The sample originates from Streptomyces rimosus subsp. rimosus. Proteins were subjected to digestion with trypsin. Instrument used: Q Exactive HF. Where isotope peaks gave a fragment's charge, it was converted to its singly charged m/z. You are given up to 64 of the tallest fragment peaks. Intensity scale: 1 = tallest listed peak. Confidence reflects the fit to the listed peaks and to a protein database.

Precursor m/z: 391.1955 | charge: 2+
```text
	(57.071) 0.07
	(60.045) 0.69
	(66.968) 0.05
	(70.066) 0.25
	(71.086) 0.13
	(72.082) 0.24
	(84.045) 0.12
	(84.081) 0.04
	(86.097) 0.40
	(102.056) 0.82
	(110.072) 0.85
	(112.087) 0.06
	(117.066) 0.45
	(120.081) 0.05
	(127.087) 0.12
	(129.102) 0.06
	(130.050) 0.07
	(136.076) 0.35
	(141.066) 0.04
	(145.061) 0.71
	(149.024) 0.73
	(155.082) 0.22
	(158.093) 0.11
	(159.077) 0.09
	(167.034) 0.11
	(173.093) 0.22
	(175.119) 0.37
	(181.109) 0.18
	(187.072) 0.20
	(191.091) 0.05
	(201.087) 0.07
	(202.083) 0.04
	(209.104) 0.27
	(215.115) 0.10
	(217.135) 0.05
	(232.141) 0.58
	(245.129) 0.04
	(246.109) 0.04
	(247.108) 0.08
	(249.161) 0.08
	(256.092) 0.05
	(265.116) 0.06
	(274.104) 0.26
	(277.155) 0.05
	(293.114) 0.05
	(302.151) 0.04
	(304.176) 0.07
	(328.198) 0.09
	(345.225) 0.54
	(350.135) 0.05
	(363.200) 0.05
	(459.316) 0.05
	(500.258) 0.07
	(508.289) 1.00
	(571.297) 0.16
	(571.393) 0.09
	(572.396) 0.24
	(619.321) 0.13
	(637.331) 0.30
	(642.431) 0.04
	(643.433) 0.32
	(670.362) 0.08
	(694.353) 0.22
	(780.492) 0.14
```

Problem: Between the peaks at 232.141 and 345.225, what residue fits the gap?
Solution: Spacing 113.084 -> leucine or isoleucine (L/I), residue mass 113.084.

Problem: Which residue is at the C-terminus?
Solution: That is arginine (R).

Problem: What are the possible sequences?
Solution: SGEYLGR
ID confidence: 0.99

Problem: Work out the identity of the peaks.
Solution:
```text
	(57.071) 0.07 [n/a]
	(60.045) 0.69 [a1]
	(66.968) 0.05 [n/a]
	(70.066) 0.25 [n/a]
	(71.086) 0.13 [n/a]
	(72.082) 0.24 [n/a]
	(84.045) 0.12 [imm(E-18)]
	(84.081) 0.04 [n/a]
	(86.097) 0.40 [imm(L/I)]
	(102.056) 0.82 [imm(E)]
	(110.072) 0.85 [n/a]
	(112.087) 0.06 [imm(R-17)]
	(117.066) 0.45 [a2]
	(120.081) 0.05 [n/a]
	(127.087) 0.12 [n/a]
	(129.102) 0.06 [n/a]
	(130.050) 0.07 [n/a]
	(136.076) 0.35 [imm(Y)]
	(141.066) 0.04 [n/a]
	(145.061) 0.71 [b2]
	(149.024) 0.73 [n/a]
	(155.082) 0.22 [n/a]
	(158.093) 0.11 [y1-17]
	(159.077) 0.09 [int GE-28]
	(167.034) 0.11 [n/a]
	(173.093) 0.22 [n/a]
	(175.119) 0.37 [y1]
	(181.109) 0.18 [n/a]
	(187.072) 0.20 [int GE]
	(191.091) 0.05 [n/a]
	(201.087) 0.07 [n/a]
	(202.083) 0.04 [n/a]
	(209.104) 0.27 [n/a]
	(215.115) 0.10 [y2-17]
	(217.135) 0.05 [n/a]
	(232.141) 0.58 [y2]
	(245.129) 0.04 [n/a]
	(246.109) 0.04 [a3]
	(247.108) 0.08 [n/a]
	(249.161) 0.08 [int YL-28]
	(256.092) 0.05 [b3-18]
	(265.116) 0.06 [n/a]
	(274.104) 0.26 [b3]
	(277.155) 0.05 [int YL]
	(293.114) 0.05 [int EY]
	(302.151) 0.04 [n/a]
	(304.176) 0.07 [n/a]
	(328.198) 0.09 [y3-17]
	(345.225) 0.54 [y3]
	(350.135) 0.05 [int GEY]
	(363.200) 0.05 [n/a]
	(459.316) 0.05 [n/a]
	(500.258) 0.07 [n/a]
	(508.289) 1.00 [y4]
	(571.297) 0.16 [n/a]
	(571.393) 0.09 [n/a]
	(572.396) 0.24 [n/a]
	(619.321) 0.13 [y5-18]
	(637.331) 0.30 [y5]
	(642.431) 0.04 [n/a]
	(643.433) 0.32 [n/a]
	(670.362) 0.08 [n/a]
	(694.353) 0.22 [y6]
	(780.492) 0.14 [n/a]
```

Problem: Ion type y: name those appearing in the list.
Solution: y1, y2, y3, y4, y5 and y6.